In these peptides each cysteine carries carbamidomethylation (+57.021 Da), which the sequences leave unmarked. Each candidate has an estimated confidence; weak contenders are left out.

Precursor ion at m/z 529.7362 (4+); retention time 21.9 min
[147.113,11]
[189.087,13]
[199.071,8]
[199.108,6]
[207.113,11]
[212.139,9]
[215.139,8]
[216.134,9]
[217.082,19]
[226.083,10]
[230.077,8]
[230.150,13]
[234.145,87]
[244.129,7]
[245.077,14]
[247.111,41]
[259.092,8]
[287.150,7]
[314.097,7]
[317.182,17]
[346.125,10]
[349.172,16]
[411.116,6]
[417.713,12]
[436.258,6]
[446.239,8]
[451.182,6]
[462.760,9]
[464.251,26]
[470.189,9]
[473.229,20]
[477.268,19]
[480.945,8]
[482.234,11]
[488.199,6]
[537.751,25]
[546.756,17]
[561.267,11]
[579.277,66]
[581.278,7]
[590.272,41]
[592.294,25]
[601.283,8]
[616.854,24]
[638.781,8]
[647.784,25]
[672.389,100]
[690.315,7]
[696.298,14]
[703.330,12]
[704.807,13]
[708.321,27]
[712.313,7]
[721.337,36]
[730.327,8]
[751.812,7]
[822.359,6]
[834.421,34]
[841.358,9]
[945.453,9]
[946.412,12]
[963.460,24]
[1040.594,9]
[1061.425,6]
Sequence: KTSFDENDSEELEDKDSK, 99%
PTMs: none | Explained intensity: 71% | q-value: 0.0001 | From protein: Eukaryotic translation initiation factor 5B (Eif5b, Q05D44) | Location: 106-123 | Species: Mus musculus | Precursor neutral mass: 2114.916 Da | Stretches of unproven order: K1-T2
Peak assignments: {"234.145": "y2", "579.277": "b5", "590.272": "y10²⁺", "721.337": "y6", "834.421": "y7", "708.321": "b6", "464.251": "b4", "647.784": "y11²⁺", "592.294": "y5", "537.751": "y9-H2O²⁺", "963.460": "y8", "473.229": "y8-H2O²⁺", "477.268": "y4", "217.082": "internal SE", "317.182": "b3", "546.756": "y9²⁺", "349.172": "y3", "245.077": "internal DE", "696.298": "y12-NH3²⁺", "189.087": "internal TS", "230.150": "b2", "704.807": "y12²⁺", "417.713": "y7²⁺", "703.330": "y6-H2O", "147.113": "y1", "482.234": "y8²⁺", "561.267": "b5-H2O", "346.125": "internal SEE", "216.134": "y2-H2O", "945.453": "y8-H2O", "212.139": "b2-H2O", "638.781": "y11-H2O²⁺", "199.071": "internal SE-H2O", "230.077": "internal ND", "259.092": "internal EE", "446.239": "b4-H2O", "690.315": "b6-H2O", "244.129": "internal DK", "436.258": "a4", "451.182": "internal TSFD", "822.359": "b7", "488.199": "internal EDKD"}

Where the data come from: Sample species: Mus musculus. Recorded for this sample: strain: B16F10; material: cells; genotype: stable expression of TurboID-MFN2; extract: streptavidin pull-down of biotinylated proteins. Enzyme used for proteolysis: trypsin. Setup: Q Exactive, HCD.